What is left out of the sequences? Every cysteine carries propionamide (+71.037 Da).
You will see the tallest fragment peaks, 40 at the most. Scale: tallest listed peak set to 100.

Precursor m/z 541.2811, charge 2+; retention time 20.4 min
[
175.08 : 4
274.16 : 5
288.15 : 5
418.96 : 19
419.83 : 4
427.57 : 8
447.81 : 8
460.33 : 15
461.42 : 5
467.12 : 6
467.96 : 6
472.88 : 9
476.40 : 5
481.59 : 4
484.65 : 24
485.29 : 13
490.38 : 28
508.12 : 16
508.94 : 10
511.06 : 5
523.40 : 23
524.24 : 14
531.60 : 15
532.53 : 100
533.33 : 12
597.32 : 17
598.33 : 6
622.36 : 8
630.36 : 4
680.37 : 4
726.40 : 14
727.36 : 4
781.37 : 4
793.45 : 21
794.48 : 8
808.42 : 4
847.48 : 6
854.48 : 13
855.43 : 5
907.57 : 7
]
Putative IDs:
1. LNQEHWVR - 99%
PTMs: none
Formula: C48H72N16O13
Error: +1.1 ppm
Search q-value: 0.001
Precursor neutral mass: 1080.548 Da
Residues whose order the peaks leave open: none
Fragment ions: 175.08 is y1, 274.16 is y2, 418.96 is y6-H2O^2+, 460.33 is y3, 461.42 is y3 iso1, 484.65 is y7^2+, 485.29 is b4, 532.53 is p-H2O^2+, 597.32 is y4, 598.33 is y4 iso1, 622.36 is b5, 726.40 is y5, 727.36 is y5 iso1, 808.42 is b6, 854.48 is y6, 855.43 is y6 iso1, 907.57 is b7

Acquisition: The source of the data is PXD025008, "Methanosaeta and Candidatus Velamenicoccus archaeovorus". Proteolysis: trypsin. Fragmentation: CID; instrument: LTQ Orbitrap Velos. Fragments were measured at unit resolution, so match them within 0.5 m/z.